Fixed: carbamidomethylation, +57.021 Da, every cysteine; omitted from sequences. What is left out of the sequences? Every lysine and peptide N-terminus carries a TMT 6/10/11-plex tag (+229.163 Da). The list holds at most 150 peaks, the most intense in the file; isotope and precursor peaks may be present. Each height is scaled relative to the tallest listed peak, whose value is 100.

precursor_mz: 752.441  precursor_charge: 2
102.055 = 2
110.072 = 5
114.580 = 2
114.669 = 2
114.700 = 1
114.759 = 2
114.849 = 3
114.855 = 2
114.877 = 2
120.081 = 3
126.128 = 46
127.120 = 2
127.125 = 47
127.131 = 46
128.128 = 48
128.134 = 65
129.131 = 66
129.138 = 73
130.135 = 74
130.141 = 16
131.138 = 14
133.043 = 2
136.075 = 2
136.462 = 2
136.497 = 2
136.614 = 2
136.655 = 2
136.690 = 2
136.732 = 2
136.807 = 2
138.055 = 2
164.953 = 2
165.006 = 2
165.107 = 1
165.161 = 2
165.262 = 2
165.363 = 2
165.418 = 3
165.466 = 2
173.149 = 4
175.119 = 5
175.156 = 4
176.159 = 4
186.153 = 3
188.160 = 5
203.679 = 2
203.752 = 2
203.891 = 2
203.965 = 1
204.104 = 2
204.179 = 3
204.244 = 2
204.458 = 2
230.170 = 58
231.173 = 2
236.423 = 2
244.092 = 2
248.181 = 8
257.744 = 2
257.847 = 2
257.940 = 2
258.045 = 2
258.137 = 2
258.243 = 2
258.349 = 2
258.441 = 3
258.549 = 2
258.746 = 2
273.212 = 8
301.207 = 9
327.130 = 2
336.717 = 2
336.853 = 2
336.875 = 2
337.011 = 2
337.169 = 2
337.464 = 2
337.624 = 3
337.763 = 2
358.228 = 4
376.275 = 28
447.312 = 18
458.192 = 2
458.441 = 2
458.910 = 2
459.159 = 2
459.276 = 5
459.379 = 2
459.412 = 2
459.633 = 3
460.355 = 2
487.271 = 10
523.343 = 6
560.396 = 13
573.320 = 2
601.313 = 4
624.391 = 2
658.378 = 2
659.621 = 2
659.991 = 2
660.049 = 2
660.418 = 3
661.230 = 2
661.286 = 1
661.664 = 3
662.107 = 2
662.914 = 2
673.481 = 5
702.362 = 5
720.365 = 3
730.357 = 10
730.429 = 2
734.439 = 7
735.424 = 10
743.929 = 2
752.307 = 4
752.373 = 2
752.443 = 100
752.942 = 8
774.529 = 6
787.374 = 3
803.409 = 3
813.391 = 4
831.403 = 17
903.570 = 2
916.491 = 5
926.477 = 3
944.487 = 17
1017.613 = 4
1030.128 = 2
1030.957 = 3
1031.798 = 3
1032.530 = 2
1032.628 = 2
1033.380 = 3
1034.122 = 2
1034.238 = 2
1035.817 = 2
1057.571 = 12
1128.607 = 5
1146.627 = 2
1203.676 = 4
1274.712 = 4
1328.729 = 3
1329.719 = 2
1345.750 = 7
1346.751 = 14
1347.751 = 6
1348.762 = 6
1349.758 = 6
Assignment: AGENETIIAK, almost certain
Elemental formula: C60[13C]8H116N14[15N]2O21
Calculated mass: 1502.8710 Da
Matched intensity: 75%
Backbone bonds with an ion: 9 of 9
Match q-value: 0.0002
Taxon: Mus musculus
Peak labels:
p^2+ 752.443
reporter 130.135
reporter 129.138
reporter 129.131
reporter 128.134
tag ion 230.170
reporter 128.128
reporter 127.125
reporter 126.128
reporter 127.131
y1 376.275
y2 447.312
b6 831.403
b7 944.487
reporter 130.141
reporter 131.138
y3 560.396
b8 1057.571
b3 487.271
b5 730.357
b1 301.207
p^2+ M+1 752.942
a1 273.212
y5 774.529
y4 673.481
a5 702.362
b9 1128.607
a3 459.276
a7 916.491
y9 1203.676
b4 601.313
b2 358.228
b6-H2O 813.391
y7 1017.613
b7-H2O 926.477
a6 803.409
p-NH3^2+ 743.929
y6 903.570
imm E 102.055
a4 573.320
tag ion M+1 231.173
reporter 127.120

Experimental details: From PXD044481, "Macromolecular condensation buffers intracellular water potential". The material is from Mus musculus. Sample details: material: primary lung fibroblasts; tmt channels: control, hypoosmotic, hyperosmotic, low temperature, high temperature (duplicates) mixed in one run. Digestion was done with trypsin. Spectra from Q Exactive, fragmentation method HCD.